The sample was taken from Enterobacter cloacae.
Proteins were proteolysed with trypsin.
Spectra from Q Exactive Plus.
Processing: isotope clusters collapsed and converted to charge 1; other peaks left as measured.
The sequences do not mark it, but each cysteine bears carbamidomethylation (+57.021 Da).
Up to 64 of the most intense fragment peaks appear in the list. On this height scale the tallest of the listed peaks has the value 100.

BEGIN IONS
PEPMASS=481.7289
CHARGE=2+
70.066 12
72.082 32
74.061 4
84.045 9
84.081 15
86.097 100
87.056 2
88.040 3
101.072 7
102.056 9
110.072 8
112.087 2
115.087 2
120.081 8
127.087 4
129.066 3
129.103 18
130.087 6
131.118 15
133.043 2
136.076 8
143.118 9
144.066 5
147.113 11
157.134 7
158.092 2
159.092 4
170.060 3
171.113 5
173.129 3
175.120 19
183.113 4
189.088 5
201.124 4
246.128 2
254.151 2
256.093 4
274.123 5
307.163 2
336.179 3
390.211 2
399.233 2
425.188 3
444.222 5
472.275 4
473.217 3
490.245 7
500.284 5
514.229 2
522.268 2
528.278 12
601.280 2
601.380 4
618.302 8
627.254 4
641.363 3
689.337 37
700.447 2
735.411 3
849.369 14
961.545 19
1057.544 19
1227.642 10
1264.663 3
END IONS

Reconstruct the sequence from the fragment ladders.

Charge 2+ and m/z 481.7289 put the neutral mass of the precursor at 961.443 Da.

Reading the y ions from the C-terminus, with water plus a proton (19.018) as the start:
y1 175.120: +156.102 = R
y3 490.245: +315.125 = maybe E + W; order not shown
y4 618.302: +128.057 = Q
y5 689.337: +71.035 = A
y6 849.369: +160.032 = C(+57.02)
The whole peptide (MH+) lies 113.08 above the last y ion, matching L/I

We read the b series from the N-terminus, starting from a proton (1.007):
b2 274.123: +273.116 = maybe C(+57.02) + L/I, or S + W; order not shown
b4 473.217: +199.094 = maybe A + Q; order not shown
Last b -> MH+ - H2O (whole peptide): 471.22 = an unassigned stretch

Sequence with mass gaps: LCAQ<gap 315.125>R. Each L may be isoleucine.

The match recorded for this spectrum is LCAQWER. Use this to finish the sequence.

Gap 315.125 -> WE (315.122)
Its calculated mass is 961.444 Da, and the precursor gives 961.443.

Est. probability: 99%
What each peak is: y1 (175.120); y3 (490.245); y4 (618.302); y5 (689.337); y6 (849.369); y6++ (425.188); b2 (274.123); b4 (473.217); y1-NH3 (158.092); y4-NH3 (601.280); a2 (246.128); imm(E-H2O) (84.045); imm(L/I) (86.097); imm(Q) (101.072); imm(E) (102.056); imm(R-NH3) (112.087); imm(C(cam)) (133.043); imm(W) (159.092)